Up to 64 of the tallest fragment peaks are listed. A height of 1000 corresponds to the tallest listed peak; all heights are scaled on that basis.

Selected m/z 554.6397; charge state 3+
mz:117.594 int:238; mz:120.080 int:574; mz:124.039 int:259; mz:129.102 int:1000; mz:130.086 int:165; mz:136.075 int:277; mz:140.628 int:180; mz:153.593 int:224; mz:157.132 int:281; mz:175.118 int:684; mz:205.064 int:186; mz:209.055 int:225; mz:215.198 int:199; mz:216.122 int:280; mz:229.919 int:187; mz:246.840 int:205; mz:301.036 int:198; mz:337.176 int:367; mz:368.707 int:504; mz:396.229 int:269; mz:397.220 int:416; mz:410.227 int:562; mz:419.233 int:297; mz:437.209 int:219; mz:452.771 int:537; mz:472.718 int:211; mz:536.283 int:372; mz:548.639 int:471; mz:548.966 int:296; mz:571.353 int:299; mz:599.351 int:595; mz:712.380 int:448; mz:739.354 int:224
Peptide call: RLISEHTLLNFYR
Reliability: 0.90
Molecular formula: C76H120N22O20; Calculated mass: 1660.9049 Da; Share of listed intensity explained: 44%; Bonds covered: 5 of 12; Protein match: TniQ domain-containing protein (NITMOv2_0117, A0A0K2G7H6); Location: 74-86; Species: Nitrospira moscoviensis; Measured neutral mass: 1660.897 Da; Order not shown by the fragments: R1-E5, L9-Y12
Peak annotations:
* 120.080 = F immonium
* 136.075 = Y immonium
* 175.118 = y1+
* 368.707 = b6++
* 410.227 = b7-H2O++
* 419.233 = b7++
* 548.639 = parent-H2O+++
* 548.966 = parent-NH3+++
* 571.353 = a5+
* 599.351 = b5+
* 712.380 = y5+

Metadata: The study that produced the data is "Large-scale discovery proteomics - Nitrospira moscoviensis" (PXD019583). Derived from Nitrospira moscoviensis. Recorded for this sample: run type: fraction series; strain: M-1; genome: NZ_CP011801.1; material: cells; medium: NOB mineral salts medium with nitrite; setting: membrane bioreactor, steady state; extract: soluble protein fraction, high pH reversed-phase fractionated; fraction: high pH fraction 7. Digestion protease: trypsin. Instrument used: Q Exactive.